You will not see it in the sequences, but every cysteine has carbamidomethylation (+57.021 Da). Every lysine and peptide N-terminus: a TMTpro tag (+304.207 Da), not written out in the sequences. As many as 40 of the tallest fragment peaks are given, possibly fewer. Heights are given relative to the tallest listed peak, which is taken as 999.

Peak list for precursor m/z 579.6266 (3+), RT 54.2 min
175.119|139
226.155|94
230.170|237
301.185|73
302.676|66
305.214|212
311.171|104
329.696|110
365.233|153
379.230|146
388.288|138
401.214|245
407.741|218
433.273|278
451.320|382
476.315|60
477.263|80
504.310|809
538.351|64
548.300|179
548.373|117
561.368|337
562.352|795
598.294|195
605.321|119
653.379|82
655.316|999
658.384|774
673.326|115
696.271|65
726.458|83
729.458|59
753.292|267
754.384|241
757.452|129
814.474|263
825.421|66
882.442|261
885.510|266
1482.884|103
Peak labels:
m/z 175.119: y_1
m/z 401.214: y_3
m/z 696.271: y_6
m/z 753.292: y_7
m/z 433.273: b_1
m/z 504.310: b_2
m/z 658.384: b_4
m/z 757.452: b_5
m/z 814.474: b_6
m/z 885.510: b_7
m/z 598.294: y_6-98
m/z 655.316: y_7-98
m/z 754.384: y_8-98
m/z 825.421: y_9-98
m/z 882.442: y_10-98
m/z 476.315: a_2
m/z 729.458: a_5
m/z 311.171: int. PGVG
m/z 305.214: cleaved tag
Candidate peptides:
  QAPGVGAVGGAS(ph)PER (0.99)
Explained intensity: 60%
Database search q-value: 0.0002
Protein: OTU domain-containing protein 5 (Otud5, Q3U2S4)
Measured neutral mass: 1735.858 Da

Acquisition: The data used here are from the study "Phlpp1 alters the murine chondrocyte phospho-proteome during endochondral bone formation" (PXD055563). Organism: Mus musculus. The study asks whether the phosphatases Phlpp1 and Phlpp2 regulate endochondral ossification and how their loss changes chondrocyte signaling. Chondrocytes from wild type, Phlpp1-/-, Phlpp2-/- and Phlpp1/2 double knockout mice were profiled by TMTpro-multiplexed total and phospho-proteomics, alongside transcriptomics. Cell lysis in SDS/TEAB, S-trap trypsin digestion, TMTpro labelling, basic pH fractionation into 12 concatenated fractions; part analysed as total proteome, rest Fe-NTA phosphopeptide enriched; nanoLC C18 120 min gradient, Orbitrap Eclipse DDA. Conditions of this sample: material: chondrocytes; extract: phosphopeptide enriched (Fe-NTA); fraction: 03. Digested with trypsin.